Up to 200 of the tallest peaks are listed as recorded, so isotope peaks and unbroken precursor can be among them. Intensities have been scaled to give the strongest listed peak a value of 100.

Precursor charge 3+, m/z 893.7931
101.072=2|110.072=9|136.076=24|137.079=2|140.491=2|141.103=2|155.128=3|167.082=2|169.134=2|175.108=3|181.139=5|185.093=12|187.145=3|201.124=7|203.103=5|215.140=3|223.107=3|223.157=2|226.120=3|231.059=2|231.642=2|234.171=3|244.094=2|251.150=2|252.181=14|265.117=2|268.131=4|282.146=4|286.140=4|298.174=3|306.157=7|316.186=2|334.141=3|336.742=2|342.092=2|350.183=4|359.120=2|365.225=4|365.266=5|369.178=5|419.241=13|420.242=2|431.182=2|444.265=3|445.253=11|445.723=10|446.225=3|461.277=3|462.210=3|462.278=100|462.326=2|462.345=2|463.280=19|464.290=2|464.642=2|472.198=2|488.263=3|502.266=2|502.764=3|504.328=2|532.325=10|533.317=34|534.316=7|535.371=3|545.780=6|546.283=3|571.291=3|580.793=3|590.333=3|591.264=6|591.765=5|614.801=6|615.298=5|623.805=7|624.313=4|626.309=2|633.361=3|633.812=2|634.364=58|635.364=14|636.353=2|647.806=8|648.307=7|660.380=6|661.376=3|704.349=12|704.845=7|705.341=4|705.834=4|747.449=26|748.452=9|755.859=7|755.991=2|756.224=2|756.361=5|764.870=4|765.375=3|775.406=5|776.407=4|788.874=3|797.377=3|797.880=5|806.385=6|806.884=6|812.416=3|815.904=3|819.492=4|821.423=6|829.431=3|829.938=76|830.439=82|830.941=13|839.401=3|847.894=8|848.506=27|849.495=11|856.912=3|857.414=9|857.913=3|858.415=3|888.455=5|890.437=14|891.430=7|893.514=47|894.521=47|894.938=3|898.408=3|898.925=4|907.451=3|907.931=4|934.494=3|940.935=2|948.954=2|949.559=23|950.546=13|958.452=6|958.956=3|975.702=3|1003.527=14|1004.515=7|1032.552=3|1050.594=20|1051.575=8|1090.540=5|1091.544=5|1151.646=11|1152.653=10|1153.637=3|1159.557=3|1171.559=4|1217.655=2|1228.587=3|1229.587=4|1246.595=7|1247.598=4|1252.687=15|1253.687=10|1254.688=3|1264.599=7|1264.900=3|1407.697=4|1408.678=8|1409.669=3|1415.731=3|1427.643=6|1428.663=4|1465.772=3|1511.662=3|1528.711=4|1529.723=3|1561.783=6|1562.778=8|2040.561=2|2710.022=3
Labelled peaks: y1 = 181.139 | y3 = 365.225 | y4 = 462.278 | y4++ = 231.642 | y5 = 533.317 | y6 = 634.364 | y7 = 747.449 | y8 = 848.506 | y9 = 949.559 | y10 = 1050.594 | y11 = 1151.646 | y12 = 1252.687 | y13 = 1415.731 | b3 = 306.157 | b4 = 419.241 | b5 = 532.325 | b6 = 660.380 | b7 = 775.406 | b8 = 890.437 | b8++ = 445.723 | b9 = 1003.527 | b9++ = 502.266 | b10 = 1090.540 | b10++ = 545.780 | b12 = 1264.599 | b14 = 1528.711 | b14++ = 764.870 | y4-H2O = 444.265 | y4-NH3 = 445.253 | b11-H2O = 1159.557 | b11-NH3++ = 580.793 | b12-H2O = 1246.595 | b12-H2O++ = 623.805 | b13-NH3++ = 705.834 | b14-H2O++ = 755.859 | b15-H2O++ = 806.385 | b16-H2O++ = 856.912 | b16-NH3++ = 857.414 | b17-H2O++ = 907.451 | b17-NH3++ = 907.931 | b18-NH3++ = 958.452 | a2 = 141.103 | a5 = 504.328 | internal PS-H2O = 167.082 | internal TT-CO = 175.108 | internal PS = 185.093 | internal TI-CO = 187.145 | internal IS = 201.124 | internal TT = 203.103 | internal TI = 215.140 | internal HL-CO = 223.157 | internal QD = 244.094 | internal HL = 251.150 | internal YT = 265.117 | internal PPS = 282.146 | internal TTI = 316.186 | internal QDD = 359.120 | immonium Q = 101.072 | immonium H = 110.072 | immonium Y = 136.076 | immonium Y isotope = 137.079 | b4 isotope = 420.242 | b8++ isotope = 446.225 | y4 isotope = 463.280 | b9++ isotope = 502.764 | y5 isotope = 534.316 | b10++ isotope = 546.283 | y6 isotope = 635.364 | y7 isotope = 748.452 | b14-H2O++ isotope = 756.361 | b14++ isotope = 765.375 | b7 isotope = 776.407 | b15-H2O++ isotope = 806.884 | b16-NH3++ isotope = 857.913 | b16-NH3++ 2nd isotope = 858.415 | b18-NH3++ isotope = 958.956 | b10 isotope = 1091.544 | y11 isotope = 1152.653 | b12-H2O isotope = 1247.598 | y12 isotope = 1253.687 | y12 2nd isotope = 1254.688 | b14 isotope = 1529.723
Candidate: PAHLLQDDISSSYTTTTTITAPPSR(+6) (99%)
Monoisotopic mass: 2678.3495 Da | Matched intensity: 54% | Bonds covered: 20 of 24 | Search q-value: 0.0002 | Protein match: Stearoyl-CoA desaturase (SCD, O00767) | Residues the ladder does not order: P1-H3, P23-S24

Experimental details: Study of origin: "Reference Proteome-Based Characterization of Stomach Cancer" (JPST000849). Sample: Homo sapiens. The sample: strain: SNU-16; material: cells; health: stomach cancer; fraction: fraction 6. The digesting enzyme was trypsin. Instrument used: Q Exactive. Fragmentation used: HCD.